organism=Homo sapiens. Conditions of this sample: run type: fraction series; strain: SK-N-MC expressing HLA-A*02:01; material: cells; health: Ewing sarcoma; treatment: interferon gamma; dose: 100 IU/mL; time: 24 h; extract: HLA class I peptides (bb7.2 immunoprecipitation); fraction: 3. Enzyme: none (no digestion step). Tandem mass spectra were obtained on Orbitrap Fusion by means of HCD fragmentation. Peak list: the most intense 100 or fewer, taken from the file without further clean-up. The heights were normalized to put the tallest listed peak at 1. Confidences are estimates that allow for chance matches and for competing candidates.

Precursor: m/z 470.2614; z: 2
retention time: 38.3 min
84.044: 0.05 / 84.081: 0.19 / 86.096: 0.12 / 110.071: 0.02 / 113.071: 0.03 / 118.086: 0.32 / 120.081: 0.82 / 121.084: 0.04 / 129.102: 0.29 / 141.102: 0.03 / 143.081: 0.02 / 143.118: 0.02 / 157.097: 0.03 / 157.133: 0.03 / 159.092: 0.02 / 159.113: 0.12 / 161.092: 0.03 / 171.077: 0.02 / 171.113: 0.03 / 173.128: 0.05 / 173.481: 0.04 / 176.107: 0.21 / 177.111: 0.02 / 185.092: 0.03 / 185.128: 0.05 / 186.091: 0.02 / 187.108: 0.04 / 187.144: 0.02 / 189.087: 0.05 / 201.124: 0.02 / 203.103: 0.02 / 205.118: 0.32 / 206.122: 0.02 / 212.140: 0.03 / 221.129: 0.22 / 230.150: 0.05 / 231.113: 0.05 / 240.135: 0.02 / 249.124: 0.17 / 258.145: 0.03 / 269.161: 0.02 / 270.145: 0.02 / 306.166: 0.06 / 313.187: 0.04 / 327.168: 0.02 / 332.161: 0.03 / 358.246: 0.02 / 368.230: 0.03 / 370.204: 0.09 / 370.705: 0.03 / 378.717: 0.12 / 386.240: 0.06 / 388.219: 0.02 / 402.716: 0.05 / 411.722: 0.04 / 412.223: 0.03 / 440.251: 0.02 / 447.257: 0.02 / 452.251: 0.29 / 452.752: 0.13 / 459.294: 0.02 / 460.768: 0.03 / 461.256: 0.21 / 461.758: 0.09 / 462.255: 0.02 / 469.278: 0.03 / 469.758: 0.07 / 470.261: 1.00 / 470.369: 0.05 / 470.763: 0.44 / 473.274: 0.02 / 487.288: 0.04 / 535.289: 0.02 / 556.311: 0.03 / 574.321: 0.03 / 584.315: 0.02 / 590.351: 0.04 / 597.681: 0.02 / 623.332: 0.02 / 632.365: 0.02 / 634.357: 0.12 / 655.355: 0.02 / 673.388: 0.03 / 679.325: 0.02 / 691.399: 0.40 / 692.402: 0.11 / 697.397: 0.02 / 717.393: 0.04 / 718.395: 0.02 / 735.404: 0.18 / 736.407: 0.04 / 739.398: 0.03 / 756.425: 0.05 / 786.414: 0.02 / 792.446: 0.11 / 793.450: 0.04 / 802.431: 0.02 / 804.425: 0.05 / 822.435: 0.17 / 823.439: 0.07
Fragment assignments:
84.081 → Imm-K-NH3
118.086 → y1
120.081 → Imm-F
121.084 → Imm-F 13C
129.102 → int(GV-CO)
157.097 → int(GV)
161.092 → int(TS-CO)
171.077 → int(TS-H2O)
173.128 → int(VT-CO)
185.092 → int(TT-H2O)
187.108 → y2-H2O
189.087 → int(TS)
201.124 → int(VT)
203.103 → int(TT)
205.118 → y2
206.122 → y2 13C
212.140 → int(TK-H2O)
221.129 → a2
230.150 → int(TK)
231.113 → b2-H2O
240.135 → int(GVT-H2O)
249.124 → b2
258.145 → int(GVT)
306.166 → y3
332.161 → b3-H2O
386.240 → int(TKGV)
388.219 → int(TTKG)
402.716 → b8-H2O 2+
411.722 → b8 2+
412.223 → b8 2+ 13C
461.256 → precursor-H2O 2+
461.758 → precursor-H2O 2+ 13C
470.261 → precursor 2+
470.763 → precursor 2+ 13C
535.289 → b5
590.351 → y6
634.357 → b6
673.388 → y7-H2O
691.399 → y7
692.402 → y7 13C
717.393 → b7-H2O
718.395 → b7-H2O 13C
735.404 → b7
736.407 → b7 13C
792.446 → y8
793.450 → y8 13C
804.425 → b8-H2O
822.435 → b8
823.439 → b8 13C
What it could be:
1. FTTKGVTSV - high
PTMs: none
Chemical formula: C42H70N10O14
Monoisotopic mass: 938.5073 Da
Matched intensity: 74%
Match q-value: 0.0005
Neutral mass: 938.508 Da
Stretches of unproven order: K4-G5